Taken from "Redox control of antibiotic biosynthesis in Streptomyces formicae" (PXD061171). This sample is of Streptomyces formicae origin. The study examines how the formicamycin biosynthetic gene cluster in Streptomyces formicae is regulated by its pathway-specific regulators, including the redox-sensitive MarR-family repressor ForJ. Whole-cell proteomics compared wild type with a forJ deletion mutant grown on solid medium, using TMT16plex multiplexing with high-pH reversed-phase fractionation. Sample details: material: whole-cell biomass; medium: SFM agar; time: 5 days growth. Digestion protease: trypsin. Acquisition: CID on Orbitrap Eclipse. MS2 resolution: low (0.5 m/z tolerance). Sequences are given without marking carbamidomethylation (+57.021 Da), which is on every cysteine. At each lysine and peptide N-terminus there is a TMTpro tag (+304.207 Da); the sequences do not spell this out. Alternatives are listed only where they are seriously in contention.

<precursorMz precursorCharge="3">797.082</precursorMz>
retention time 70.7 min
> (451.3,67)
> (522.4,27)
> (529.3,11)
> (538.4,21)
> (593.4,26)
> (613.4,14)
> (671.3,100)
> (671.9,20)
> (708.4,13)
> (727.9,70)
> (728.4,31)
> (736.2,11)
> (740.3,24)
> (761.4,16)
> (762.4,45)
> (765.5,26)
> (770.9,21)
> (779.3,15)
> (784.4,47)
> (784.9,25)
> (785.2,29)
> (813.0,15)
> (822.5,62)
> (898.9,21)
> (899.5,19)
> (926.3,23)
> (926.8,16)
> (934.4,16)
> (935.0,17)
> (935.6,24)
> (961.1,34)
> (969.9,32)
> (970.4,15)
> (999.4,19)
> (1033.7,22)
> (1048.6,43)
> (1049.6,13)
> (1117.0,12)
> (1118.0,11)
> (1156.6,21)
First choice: APNGNAVEVSFCVDSSK (confidence 0.90)
Mods: only the fixed ones
Matched intensity: 24%
Cleavages seen: 6 of 16
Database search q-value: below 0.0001
Protein's organism: Streptomyces formicae
Residues the ladder does not order: A1-E8, S10-F11, C12-V13, D14-S15
Annotated peaks: 451.3 = y1 | 961.1 = b16-H2O^2 | 969.9 = b16^2 | 740.3 = y4 | 926.3 = b15^2 | 1156.6 = b9 | 538.4 = y2 | 999.4 = y6 | 613.4 = b10-H2O^2 | 529.3 = b8^2